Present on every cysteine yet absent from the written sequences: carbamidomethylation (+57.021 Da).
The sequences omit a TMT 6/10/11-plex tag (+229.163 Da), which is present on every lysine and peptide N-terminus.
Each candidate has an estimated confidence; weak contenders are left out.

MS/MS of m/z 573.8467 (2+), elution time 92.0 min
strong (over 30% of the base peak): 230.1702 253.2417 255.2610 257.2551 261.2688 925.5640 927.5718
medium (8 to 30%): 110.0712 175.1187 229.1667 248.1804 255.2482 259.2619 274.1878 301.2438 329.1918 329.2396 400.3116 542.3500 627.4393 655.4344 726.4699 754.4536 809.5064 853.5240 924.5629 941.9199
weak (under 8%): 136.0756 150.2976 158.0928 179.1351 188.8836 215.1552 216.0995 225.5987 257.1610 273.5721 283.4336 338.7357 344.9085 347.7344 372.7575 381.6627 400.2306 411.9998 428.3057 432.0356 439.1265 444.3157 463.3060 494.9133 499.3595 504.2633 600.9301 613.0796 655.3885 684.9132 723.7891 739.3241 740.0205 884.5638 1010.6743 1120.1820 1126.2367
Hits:
#1 VVGGLAM[Oxidation]VR 90%
Modifications: oxidation on M7
Explained intensity: 27%
Protein: Leucyl aminopeptidase (MGAL_10B063438, A0A8B6EFR5)
Residues: 313-321
Taxon: Mytilus galloprovincialis
Neutral mass: 1145.679 Da
Residues the ladder does not order: none
Fragment matches:
158.0928 → y1-NH3
175.1187 → y1
230.1702 → intact tag
257.1610 → y2-NH3
274.1878 → y2
301.2438 → a1
329.2396 → b1
400.3116 → a2
428.3057 → b2
542.3500 → b4
627.4393 → a5
655.3885 → y7-CH4SO
655.4344 → b5
726.4699 → b6
754.4536 → y8-CH4SO
809.5064 → b7-CH4SO

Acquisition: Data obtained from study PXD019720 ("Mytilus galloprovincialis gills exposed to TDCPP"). Biological source: Mytilus galloprovincialis. Sample conditions: run type: fraction series; material: gills; mixed conditions: control, solvent control (acetone) and TDCPP 10 µg/L at 7 and 28 days; extract: high pH reversed-phase peptide fraction; fraction: fraction 8. Protease used: trypsin. Mass spectrometer: LTQ Orbitrap Elite.